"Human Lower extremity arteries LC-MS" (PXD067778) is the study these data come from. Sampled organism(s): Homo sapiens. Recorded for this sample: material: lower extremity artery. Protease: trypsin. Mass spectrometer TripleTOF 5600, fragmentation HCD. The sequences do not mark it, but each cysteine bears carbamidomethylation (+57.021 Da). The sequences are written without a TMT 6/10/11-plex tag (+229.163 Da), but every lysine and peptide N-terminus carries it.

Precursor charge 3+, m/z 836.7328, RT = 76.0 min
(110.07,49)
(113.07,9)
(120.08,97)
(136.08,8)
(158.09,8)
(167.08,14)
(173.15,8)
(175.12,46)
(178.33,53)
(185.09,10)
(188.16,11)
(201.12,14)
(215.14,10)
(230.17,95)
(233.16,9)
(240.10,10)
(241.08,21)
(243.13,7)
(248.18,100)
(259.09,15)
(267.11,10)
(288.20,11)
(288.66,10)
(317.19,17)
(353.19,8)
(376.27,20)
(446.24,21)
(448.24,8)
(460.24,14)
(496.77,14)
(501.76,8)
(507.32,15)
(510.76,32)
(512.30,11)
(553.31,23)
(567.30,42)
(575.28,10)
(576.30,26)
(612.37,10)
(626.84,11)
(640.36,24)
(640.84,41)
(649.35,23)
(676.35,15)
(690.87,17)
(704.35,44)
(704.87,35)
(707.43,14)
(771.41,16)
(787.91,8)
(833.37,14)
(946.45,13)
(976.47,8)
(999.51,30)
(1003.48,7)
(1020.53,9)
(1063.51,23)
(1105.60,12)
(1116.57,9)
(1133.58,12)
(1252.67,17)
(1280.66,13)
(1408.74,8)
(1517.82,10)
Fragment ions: intact tag at 230.17, y1+ at 175.12, b4+ at 704.35, b7-CH4SO+ at 999.51, b3+ at 576.30, b4-CH4SO+ at 640.36, b7+ at 1063.51, y4+ at 446.24, y3+ at 317.19, y7+ at 833.37, y8+ at 946.45, b3-CH4SO+ at 512.30, y5+ at 575.28, y1-NH3+ at 158.09, b2+ at 448.24
First choice: M(ox)AQQMLDLEEQLEEEEAAR, near certain
Monoisotopic mass: 2507.1723 Da | Error: +1.7 ppm | Intensity explained: 29% | Backbone bonds with an ion: 10 of 18 | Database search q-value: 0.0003 | Protein: Myosin-11 (MYH11, P35749) | Residues: 948-966 | Organism: Homo sapiens | Order not shown by the fragments: M1-A2, M5-D7, L8-Q11